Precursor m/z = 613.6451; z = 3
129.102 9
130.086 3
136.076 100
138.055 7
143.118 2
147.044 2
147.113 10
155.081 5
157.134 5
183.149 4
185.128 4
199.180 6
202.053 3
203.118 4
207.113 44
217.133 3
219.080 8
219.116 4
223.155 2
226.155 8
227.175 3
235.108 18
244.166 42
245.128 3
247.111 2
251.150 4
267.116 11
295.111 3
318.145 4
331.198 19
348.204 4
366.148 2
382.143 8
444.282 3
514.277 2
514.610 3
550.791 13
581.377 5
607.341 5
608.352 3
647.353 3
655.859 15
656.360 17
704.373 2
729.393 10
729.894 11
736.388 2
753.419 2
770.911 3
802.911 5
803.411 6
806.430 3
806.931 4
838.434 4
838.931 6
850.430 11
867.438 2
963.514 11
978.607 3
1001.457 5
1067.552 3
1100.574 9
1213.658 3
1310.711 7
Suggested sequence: YAM[Oxidation]FPLHLNEYLSPK
How sure: confident, 99%
Molecular formula: C87H127N19O23S; Monoisotopic mass: 1837.9073 Da; Backbone bonds with an ion: 14 of 14; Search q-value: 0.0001; Stretches of unproven order: none
Labelled peaks:
129.102 9 y1-H2O
130.086 3 y1-NH3
136.076 100 imm Y
138.055 7 unknown
143.118 2 unknown
147.044 2 unknown
147.113 10 y1
155.081 5 unknown
157.134 5 unknown
183.149 4 unknown
185.128 4 unknown
199.180 6 unknown
202.053 3 unknown
203.118 4 unknown
207.113 44 a2
217.133 3 internal FP-CO
219.080 8 internal AM[Oxidation]
219.116 4 unknown
223.155 2 internal LH-CO
226.155 8 y2-H2O
227.175 3 unknown
235.108 18 b2
244.166 42 y2
245.128 3 internal FP
247.111 2 unknown
251.150 4 internal LH
267.116 11 internal M[Oxidation]F-CO
295.111 3 internal M[Oxidation]F
318.145 4 b3-CH4SO
331.198 19 y3
348.204 4 internal PLH
366.148 2 internal AM[Oxidation]F
382.143 8 b3
444.282 3 y4
514.277 2 unknown
514.610 3 unknown
550.791 13 y9^2+
581.377 5 unknown
607.341 5 y5
608.352 3 unknown
647.353 3 unknown
655.859 15 y11^2+
656.360 17 y11^2+ iso1
704.373 2 internal PLHLNE
729.393 10 y12^2+
729.894 11 y12^2+ iso1
736.388 2 y6
753.419 2 unknown
770.911 3 y13-CH4SO^2+
802.911 5 y13^2+
803.411 6 y13^2+ iso1
806.430 3 y14-CH4SO^2+
806.931 4 y14-CH4SO^2+ iso1
838.434 4 y14^2+
838.931 6 y14^2+ iso1
850.430 11 y7
867.438 2 unknown
963.514 11 y8
978.607 3 unknown
1001.457 5 unknown
1067.552 3 unknown
1100.574 9 y9
1213.658 3 y10
1310.711 7 y11

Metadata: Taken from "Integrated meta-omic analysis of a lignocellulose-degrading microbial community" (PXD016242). Conditions of this sample: organism: SEM1b microbial consortium (Ruminiclostridium thermocellum, Coprothermobacter proteolyticus, Methanothermobacter thermautotrophicus and others); material: cells from culture; medium: spruce cellulose medium; time: 23 h. The peptides result from digestion with trypsin. Acquisition: HCD on Q Exactive.